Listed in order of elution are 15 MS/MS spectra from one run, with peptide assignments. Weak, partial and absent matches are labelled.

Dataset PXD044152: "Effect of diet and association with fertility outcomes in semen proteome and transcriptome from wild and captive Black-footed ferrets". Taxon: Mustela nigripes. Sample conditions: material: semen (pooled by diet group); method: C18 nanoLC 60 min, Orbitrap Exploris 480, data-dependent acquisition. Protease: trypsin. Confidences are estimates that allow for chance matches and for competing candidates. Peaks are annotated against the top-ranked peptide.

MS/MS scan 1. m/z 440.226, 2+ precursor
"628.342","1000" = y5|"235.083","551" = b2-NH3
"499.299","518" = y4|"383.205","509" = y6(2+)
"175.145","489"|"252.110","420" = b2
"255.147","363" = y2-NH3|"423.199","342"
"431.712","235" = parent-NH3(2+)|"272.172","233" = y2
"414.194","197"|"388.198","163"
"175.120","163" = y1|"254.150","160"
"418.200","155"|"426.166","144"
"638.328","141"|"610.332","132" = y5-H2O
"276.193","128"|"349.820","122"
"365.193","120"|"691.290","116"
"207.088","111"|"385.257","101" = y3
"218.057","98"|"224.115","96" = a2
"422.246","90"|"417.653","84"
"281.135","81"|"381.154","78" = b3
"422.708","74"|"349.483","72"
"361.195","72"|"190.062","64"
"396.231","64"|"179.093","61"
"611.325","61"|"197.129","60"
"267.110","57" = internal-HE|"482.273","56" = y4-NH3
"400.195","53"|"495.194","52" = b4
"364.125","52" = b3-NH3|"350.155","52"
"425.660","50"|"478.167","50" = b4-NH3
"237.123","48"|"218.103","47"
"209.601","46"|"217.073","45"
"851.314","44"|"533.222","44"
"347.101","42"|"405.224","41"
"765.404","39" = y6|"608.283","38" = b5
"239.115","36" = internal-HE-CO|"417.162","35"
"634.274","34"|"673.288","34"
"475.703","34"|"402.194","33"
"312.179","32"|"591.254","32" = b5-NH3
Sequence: NHENLPR
Estimated confidence: near certain
Elemental formula: C36H58N14O12
Matched intensity: 55%
Bond coverage: 6 of 6

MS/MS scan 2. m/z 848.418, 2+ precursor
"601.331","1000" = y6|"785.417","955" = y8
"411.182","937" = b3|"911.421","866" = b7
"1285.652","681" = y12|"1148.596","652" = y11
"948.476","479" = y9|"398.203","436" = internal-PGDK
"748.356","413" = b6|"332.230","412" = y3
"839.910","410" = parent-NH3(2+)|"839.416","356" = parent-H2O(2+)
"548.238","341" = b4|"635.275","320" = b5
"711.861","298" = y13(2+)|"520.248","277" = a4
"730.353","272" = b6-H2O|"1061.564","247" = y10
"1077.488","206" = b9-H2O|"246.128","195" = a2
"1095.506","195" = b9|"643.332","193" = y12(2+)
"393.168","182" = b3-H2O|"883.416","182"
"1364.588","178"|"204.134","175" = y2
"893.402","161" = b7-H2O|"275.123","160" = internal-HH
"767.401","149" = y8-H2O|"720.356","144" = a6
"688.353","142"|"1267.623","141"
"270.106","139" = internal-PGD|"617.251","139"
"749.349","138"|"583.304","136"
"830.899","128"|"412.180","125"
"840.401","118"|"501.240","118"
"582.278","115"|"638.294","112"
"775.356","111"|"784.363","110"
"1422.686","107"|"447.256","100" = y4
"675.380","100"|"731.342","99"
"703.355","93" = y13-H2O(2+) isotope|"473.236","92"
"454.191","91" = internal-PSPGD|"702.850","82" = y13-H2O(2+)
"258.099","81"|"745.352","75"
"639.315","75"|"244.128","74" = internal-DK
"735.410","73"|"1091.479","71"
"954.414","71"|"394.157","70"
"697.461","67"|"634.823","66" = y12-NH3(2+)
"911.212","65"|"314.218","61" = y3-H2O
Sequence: C[Carbamidomethyl]LHHSLYPSPGDKGK
Estimated confidence: near certain
Elemental formula: C74H114N22O22S
Matched intensity: 80%
Bond coverage: 10 of 14
Protein: A-kinase anchor protein 4 (AKAP4, A0A8U0MUB6)

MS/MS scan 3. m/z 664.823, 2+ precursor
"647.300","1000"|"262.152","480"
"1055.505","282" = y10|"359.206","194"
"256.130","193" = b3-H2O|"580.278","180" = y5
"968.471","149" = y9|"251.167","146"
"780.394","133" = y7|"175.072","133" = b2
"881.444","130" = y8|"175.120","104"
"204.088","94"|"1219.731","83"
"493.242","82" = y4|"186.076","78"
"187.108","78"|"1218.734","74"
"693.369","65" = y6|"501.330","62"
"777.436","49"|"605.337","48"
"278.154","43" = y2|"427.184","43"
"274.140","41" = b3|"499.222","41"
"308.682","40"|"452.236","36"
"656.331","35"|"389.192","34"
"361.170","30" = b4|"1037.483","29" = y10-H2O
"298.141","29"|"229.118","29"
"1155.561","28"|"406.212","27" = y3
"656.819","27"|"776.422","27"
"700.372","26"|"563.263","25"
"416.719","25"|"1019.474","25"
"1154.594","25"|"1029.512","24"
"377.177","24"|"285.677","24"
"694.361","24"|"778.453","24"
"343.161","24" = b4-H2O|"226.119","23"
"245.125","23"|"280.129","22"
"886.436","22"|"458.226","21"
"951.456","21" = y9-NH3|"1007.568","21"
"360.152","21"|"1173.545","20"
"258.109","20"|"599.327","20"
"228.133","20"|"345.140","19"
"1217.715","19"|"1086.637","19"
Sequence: SSVSSTSISSQMK
Estimated confidence: near certain
Elemental formula: C52H93N15O23S
Matched intensity: 32%
Bond coverage: 10 of 12

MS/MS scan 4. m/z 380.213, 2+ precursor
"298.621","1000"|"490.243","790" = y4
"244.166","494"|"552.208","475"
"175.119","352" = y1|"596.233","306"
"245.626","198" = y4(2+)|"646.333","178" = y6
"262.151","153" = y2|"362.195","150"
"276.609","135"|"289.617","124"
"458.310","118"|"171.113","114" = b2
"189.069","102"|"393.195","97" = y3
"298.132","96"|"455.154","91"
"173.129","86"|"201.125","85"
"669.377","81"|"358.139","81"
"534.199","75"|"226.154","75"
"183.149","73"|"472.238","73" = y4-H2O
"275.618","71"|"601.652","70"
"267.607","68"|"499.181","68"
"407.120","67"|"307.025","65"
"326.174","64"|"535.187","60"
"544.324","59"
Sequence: LGVPMSR
Estimated confidence: near certain
Elemental formula: C32H58N10O9S
Matched intensity: 32%
Bond coverage: 6 of 6
Protein: Chromosome 1 open reading frame 56 (C1orf56, M3XYE9)

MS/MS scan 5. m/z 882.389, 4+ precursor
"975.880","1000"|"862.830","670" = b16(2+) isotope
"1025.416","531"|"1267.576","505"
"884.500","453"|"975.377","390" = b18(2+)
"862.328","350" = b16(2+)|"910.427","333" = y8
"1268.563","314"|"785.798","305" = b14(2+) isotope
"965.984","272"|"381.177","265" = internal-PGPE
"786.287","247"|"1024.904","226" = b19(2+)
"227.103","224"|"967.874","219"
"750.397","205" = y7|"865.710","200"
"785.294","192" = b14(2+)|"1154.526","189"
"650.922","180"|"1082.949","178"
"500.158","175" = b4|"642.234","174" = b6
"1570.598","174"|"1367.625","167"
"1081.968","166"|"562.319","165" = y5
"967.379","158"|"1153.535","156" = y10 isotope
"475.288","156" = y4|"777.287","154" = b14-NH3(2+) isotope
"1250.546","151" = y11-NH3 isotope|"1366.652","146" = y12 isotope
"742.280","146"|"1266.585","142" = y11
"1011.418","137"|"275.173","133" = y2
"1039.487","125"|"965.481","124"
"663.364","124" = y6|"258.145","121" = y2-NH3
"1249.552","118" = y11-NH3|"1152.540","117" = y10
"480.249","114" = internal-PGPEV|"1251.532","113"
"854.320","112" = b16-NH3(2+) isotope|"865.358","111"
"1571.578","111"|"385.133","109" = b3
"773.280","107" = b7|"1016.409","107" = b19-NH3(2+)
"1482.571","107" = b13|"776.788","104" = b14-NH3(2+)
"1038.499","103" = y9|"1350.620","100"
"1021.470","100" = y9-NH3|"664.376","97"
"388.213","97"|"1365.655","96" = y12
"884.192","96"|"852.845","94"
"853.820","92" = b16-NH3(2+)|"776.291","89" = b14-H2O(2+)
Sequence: C[Carbamidomethyl]SHDAAMSQNHQDSPGPEVIVNNQC[Carbamidomethyl]STSSLQK
Estimated confidence: near certain
Elemental formula: C140H224N46O55S3
Matched intensity: 49%
Bond coverage: 19 of 31
Protein: A-kinase anchor protein 4 (AKAP4, A0A8U0MUB6)

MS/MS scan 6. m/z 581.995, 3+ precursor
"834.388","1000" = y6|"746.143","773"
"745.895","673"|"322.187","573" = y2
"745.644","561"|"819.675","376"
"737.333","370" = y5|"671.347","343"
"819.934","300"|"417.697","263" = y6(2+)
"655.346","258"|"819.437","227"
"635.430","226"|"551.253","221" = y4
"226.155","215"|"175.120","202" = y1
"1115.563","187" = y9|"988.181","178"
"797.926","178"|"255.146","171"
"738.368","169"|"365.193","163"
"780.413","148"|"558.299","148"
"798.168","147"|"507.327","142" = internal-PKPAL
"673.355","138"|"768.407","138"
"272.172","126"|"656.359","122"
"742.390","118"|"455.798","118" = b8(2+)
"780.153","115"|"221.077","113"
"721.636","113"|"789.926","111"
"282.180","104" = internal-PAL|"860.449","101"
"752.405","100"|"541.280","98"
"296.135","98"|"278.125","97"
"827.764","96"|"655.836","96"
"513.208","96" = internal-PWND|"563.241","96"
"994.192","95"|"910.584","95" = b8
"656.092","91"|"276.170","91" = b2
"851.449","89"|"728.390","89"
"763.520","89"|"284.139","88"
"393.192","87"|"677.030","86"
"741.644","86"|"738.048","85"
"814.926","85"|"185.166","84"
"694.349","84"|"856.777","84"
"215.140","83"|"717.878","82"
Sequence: FKKPKPALPWNDFR
Estimated confidence: near certain
Elemental formula: C85H126N22O18
Matched intensity: 29%
Bond coverage: 7 of 13

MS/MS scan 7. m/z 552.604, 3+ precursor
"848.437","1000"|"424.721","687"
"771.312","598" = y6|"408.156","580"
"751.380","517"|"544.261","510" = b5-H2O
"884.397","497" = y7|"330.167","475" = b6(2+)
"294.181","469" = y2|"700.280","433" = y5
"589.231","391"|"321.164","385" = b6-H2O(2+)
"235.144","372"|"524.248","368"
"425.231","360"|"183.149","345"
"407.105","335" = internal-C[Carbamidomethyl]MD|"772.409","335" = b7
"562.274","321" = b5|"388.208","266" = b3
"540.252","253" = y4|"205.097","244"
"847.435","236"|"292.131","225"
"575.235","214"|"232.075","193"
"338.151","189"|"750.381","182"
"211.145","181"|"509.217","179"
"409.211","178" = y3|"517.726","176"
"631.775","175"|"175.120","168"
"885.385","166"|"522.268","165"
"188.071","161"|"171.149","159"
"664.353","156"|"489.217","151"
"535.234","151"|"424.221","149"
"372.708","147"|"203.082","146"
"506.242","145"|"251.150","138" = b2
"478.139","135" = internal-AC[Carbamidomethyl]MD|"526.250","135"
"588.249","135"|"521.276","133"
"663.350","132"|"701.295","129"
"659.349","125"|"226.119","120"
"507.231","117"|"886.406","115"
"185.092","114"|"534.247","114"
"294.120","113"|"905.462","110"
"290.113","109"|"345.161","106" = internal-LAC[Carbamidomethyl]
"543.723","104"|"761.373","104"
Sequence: LHHSSPILAC[Carbamidomethyl]MDFK
Estimated confidence: near certain
Elemental formula: C73H114N20O20S2
Matched intensity: 34%
Bond coverage: 10 of 13
Protein: Zona pellucida binding protein 2 (ZPBP2, M3YU46)

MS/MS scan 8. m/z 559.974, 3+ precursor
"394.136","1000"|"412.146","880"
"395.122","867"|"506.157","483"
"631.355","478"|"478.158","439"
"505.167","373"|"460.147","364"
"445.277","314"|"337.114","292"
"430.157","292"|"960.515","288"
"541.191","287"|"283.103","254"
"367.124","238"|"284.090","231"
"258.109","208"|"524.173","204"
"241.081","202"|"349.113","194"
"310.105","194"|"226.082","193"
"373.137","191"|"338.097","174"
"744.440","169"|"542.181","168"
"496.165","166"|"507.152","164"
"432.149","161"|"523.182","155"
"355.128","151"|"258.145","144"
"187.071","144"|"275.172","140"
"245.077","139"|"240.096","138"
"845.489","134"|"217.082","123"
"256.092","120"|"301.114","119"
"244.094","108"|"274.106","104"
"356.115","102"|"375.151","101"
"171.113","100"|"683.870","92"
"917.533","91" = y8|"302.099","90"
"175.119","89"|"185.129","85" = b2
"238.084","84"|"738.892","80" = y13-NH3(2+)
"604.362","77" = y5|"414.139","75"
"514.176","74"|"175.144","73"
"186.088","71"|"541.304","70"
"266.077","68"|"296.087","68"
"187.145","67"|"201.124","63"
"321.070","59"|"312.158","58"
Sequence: LAQPTSYEAIKDTIK
Estimated confidence: toss-up

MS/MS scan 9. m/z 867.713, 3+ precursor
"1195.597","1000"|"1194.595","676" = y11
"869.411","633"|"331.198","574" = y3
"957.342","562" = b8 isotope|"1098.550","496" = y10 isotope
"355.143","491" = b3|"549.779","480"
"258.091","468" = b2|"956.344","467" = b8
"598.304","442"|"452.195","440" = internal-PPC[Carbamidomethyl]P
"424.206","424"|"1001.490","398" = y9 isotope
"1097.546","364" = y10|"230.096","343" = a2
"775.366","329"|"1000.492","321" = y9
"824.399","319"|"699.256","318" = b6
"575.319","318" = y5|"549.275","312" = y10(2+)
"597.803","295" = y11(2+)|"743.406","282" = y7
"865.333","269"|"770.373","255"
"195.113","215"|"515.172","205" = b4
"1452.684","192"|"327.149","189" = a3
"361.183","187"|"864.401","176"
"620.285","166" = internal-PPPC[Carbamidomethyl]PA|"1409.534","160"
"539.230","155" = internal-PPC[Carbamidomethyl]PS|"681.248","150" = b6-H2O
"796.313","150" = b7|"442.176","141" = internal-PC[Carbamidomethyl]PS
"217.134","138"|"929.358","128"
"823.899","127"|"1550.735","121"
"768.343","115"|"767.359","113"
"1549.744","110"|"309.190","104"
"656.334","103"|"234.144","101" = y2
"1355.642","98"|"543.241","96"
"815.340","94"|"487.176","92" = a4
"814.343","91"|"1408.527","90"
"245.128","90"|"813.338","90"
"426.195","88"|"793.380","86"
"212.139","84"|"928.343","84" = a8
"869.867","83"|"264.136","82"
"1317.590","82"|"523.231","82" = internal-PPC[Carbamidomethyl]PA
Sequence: C[Carbamidomethyl]PPC[Carbamidomethyl]PSPC[Carbamidomethyl]PPPC[Carbamidomethyl]PPPC[Carbamidomethyl]PAPFPSK
Estimated confidence: near certain
Elemental formula: C114H169N29O31S5
Matched intensity: 54%
Bond coverage: 13 of 22
Protein: Late cornified envelope-like proline-rich protein 1 (LOC101675221, A0A8U0T728)

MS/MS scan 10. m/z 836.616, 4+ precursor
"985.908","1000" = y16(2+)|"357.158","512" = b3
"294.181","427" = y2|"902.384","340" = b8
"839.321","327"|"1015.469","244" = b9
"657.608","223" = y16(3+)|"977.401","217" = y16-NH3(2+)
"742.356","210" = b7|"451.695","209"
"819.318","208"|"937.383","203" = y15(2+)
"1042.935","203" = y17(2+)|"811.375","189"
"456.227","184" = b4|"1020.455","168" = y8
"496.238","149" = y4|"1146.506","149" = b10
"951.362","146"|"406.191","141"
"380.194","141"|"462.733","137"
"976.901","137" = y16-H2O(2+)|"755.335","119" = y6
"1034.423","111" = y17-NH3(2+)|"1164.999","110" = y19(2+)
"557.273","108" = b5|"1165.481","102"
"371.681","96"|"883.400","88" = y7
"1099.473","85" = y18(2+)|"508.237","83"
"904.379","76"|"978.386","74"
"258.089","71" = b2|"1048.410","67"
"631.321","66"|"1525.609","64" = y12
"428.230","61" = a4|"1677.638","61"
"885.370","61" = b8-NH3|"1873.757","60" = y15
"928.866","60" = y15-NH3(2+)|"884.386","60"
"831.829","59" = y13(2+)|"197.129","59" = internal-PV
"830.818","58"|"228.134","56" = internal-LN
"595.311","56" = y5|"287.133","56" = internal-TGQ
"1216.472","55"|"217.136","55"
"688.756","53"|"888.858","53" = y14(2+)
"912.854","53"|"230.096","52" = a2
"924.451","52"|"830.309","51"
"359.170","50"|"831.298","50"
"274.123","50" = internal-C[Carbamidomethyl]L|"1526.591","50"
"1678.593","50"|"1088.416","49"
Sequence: C[Carbamidomethyl]PVVTGQC[Carbamidomethyl]LMLNPPNHC[Carbamidomethyl]ETDHQC[Carbamidomethyl]VSDFK
Estimated confidence: near certain
Elemental formula: C138H215N41O46S5
Matched intensity: 67%
Bond coverage: 20 of 27
Protein: Antileukoproteinase (SLPI, M3Z1R4)

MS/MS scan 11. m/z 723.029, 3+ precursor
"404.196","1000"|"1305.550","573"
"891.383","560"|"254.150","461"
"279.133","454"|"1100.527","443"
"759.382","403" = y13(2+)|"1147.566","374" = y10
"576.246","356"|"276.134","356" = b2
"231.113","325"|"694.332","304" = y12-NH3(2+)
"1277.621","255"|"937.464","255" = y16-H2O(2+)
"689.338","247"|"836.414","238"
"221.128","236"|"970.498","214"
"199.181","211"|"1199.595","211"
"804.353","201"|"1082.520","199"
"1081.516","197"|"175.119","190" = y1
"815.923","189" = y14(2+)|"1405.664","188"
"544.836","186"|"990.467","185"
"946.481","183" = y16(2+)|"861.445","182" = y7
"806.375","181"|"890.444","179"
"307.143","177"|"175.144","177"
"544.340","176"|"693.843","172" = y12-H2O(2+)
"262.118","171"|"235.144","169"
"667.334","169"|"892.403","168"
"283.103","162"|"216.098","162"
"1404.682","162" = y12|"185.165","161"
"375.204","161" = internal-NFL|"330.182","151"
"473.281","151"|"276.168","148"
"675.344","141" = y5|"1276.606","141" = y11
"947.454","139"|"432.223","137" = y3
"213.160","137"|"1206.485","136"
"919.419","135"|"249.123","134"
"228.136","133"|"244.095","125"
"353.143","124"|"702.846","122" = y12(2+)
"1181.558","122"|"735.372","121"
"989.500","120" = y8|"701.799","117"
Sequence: FQNFLLQEGTQSVKDQER
Estimated confidence: near certain
Elemental formula: C94H147N27O32
Matched intensity: 25%
Bond coverage: 11 of 17
Protein: Fibrous sheath-interacting protein 2 isoform X1 (FSIP2, A0A8U0TFG9)

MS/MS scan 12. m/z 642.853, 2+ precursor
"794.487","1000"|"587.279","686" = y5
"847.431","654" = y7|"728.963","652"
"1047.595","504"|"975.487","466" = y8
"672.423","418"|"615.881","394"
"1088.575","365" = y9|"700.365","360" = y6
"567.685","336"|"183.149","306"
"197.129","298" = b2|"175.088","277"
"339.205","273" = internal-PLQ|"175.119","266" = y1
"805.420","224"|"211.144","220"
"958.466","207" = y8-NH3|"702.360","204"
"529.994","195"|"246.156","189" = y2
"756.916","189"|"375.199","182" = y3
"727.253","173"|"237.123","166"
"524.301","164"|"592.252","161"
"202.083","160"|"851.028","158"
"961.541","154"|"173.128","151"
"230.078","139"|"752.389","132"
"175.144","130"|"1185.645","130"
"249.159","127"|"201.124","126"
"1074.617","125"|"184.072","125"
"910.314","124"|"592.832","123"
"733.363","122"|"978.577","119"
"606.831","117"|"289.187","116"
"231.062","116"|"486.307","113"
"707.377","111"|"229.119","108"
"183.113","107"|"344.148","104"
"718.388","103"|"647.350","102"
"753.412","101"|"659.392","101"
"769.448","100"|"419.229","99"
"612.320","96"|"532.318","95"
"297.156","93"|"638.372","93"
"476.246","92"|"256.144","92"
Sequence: VPLQFLPDEAR
Estimated confidence: near certain
Elemental formula: C59H93N15O17
Matched intensity: 29%
Bond coverage: 8 of 10
Protein: NADH dehydrogenase [ubiquinone] 1 subunit C2 (NDUFC2, M3Y956)

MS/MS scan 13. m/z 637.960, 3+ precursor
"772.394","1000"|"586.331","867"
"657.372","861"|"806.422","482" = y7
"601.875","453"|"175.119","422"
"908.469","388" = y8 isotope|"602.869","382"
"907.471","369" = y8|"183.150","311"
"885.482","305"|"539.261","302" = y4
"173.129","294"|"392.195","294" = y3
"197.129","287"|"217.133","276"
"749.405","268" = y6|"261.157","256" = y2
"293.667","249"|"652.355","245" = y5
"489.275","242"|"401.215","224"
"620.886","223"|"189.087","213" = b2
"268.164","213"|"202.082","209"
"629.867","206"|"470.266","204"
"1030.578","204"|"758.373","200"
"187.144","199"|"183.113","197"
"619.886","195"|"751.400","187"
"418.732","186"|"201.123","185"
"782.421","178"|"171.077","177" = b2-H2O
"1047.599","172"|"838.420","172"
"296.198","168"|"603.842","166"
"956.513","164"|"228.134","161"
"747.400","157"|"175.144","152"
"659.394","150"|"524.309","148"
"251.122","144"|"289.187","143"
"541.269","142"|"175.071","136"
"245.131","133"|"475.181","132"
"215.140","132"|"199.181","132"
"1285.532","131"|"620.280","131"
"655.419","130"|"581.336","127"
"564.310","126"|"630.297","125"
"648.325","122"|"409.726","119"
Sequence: STDTEEDNITGPLFMNK
Estimated confidence: near certain
Elemental formula: C80H126N20O32S
Matched intensity: 19%
Bond coverage: 8 of 16

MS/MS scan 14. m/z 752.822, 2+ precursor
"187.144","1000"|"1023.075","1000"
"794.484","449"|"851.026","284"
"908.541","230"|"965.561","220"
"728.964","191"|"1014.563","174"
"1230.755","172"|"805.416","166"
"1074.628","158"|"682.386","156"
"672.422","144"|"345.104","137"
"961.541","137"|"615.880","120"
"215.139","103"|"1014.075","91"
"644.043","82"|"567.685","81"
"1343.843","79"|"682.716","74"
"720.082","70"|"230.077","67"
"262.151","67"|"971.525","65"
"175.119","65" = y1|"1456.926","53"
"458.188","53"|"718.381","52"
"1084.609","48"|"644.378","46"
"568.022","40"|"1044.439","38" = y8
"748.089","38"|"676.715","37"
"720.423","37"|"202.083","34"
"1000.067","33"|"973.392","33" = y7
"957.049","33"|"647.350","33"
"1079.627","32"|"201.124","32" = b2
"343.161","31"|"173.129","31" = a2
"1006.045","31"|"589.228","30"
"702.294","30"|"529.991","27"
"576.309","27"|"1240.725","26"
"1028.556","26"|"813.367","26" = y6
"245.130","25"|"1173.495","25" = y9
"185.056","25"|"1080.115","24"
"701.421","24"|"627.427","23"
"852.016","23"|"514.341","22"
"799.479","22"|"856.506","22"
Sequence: ISMEAC[Carbamidomethyl]SLMC[Carbamidomethyl]FR
Estimated confidence: very likely
Elemental formula: C61H101N17O19S4
Matched intensity: 4%
Bond coverage: 6 of 11

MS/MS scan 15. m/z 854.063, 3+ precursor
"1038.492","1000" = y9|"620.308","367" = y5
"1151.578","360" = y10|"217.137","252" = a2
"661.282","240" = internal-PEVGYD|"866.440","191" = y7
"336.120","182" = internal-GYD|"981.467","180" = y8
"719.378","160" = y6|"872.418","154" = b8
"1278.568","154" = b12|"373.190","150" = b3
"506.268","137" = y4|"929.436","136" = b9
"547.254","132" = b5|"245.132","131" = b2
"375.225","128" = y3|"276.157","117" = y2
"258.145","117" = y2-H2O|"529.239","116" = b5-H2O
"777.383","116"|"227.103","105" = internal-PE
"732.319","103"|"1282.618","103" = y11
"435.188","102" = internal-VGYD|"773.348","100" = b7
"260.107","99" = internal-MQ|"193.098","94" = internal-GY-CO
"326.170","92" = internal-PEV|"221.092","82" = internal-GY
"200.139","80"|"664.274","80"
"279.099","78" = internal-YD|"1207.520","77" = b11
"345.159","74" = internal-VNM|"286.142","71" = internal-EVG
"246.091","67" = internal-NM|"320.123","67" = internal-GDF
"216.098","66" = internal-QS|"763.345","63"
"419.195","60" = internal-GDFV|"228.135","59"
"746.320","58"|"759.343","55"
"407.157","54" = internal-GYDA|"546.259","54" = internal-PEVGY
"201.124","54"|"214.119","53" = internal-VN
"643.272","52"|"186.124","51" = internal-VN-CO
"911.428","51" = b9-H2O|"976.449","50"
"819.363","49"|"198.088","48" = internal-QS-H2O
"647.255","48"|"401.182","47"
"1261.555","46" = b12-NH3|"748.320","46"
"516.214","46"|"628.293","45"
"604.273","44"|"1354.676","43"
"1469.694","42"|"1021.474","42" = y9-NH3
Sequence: IMQSSPEVGYDAMLGDFVNMVEK
Estimated confidence: near certain
Elemental formula: C111H174N26O37S3
Matched intensity: 84%
Bond coverage: 17 of 22